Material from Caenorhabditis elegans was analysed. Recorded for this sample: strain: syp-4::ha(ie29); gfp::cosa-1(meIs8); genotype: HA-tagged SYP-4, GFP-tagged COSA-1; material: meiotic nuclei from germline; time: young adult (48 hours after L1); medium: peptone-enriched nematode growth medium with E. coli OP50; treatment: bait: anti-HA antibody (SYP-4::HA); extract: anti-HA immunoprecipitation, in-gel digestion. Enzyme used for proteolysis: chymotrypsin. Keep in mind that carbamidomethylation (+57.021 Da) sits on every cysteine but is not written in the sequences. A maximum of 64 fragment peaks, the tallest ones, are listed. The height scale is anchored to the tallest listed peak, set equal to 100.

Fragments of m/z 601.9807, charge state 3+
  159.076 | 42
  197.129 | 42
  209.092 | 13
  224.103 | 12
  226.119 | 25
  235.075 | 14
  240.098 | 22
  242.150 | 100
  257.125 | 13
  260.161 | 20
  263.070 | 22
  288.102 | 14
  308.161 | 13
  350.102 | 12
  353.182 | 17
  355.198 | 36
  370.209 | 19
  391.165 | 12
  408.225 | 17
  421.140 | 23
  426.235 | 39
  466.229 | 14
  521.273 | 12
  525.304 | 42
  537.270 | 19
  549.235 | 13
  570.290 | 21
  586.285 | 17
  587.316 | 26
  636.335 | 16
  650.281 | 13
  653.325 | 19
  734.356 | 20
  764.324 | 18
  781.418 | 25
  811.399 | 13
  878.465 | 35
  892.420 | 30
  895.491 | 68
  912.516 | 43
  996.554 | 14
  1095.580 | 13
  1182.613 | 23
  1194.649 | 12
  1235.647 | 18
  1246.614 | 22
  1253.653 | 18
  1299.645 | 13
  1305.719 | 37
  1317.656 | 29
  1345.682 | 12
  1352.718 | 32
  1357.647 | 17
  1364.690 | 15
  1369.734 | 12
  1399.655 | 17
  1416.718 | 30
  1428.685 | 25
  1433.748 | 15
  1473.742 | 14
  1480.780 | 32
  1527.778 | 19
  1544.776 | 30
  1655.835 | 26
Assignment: ASM(+15.99)DKTNKPEKAVQQL [0.99]
Chemical formula: C75H130N22O27S
Theoretical neutral mass: 1802.9196 Da
Precursor error: +0.3 ppm
Explained intensity: 53%
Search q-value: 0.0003
Source protein: Synaptonemal complex protein 4 (syp-4, Q9N5K3)
Precursor neutral mass: 1802.920 Da
Fragment annotation:
- 159.08: b_2
- 242.15: y_2-H2O
- 260.16: y_2
- 288.10: b_3-H2O
- 350.10: internal SM(+15.99)D
- 355.20: internal KPE
- 370.21: y_3-H2O
- 391.17: internal M(+15.99)DK
- 421.14: b_4
- 426.24: internal PEKA
- 525.30: internal PEKAV
- 549.24: b_5
- 586.29: b_6-CH4SO
- 650.28: b_6
- 764.32: b_7
- 892.42: b_8
- 895.49: y_8-NH3
- 912.52: y_8
- 1182.61: b_11-CH4SO
- 1246.61: b_11
- 1253.65: b_12-CH4SO
- 1299.65: b_12-H2O
- 1317.66: b_12
- 1352.72: b_13-CH4SO
- 1416.72: b_13
- 1480.78: b_14-CH4SO
- 1544.78: b_14